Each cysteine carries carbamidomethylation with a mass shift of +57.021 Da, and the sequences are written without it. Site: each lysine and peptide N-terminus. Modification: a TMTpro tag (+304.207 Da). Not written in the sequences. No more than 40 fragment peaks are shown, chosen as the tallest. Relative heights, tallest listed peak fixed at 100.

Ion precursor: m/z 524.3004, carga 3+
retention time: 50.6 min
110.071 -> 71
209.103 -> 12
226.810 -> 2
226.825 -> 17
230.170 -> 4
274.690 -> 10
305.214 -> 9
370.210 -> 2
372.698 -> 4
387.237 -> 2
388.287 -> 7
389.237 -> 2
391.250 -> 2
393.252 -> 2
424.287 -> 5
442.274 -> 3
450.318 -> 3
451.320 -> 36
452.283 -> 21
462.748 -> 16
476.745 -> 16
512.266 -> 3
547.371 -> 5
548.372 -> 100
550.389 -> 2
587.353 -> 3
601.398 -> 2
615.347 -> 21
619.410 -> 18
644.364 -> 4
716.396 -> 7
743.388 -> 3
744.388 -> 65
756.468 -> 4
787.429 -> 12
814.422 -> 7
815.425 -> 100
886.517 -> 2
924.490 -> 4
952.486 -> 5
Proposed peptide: FYEAHAPK 0.99
Modified residues: only the fixed ones
Molecular formula: C62[13C]14H113N13[15N]4O18
Calculated mass: 1569.8801 Da
Intensity explained: 85%
Bond coverage: 7 of 7
Protein: RNA polymerase sigma-E factor (rpoE, Q6MPH3)
Explained peaks:
110.071 Imm-H
209.103 int. AH
274.690 y2++
305.214 whole tag
424.287 a1
451.320 y1
452.283 b1
476.745 b5++
512.266 b6++
548.372 y2
587.353 a2
601.398 y3-H2O
615.347 b2
619.410 y3
716.396 a3
744.388 b3
756.468 y4
787.429 a4
815.425 b4
924.490 a5
952.486 b5

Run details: Sample origin: Bdellovibrio bacteriovorus HD100. Recorded for this sample: strain: HD100 and K-12 MG1655; material: cell pellet; genotype: wild type; medium: Ca/HEPES buffer. Enzyme: trypsin. The experiment used Orbitrap Fusion Lumos as its mass spectrometer.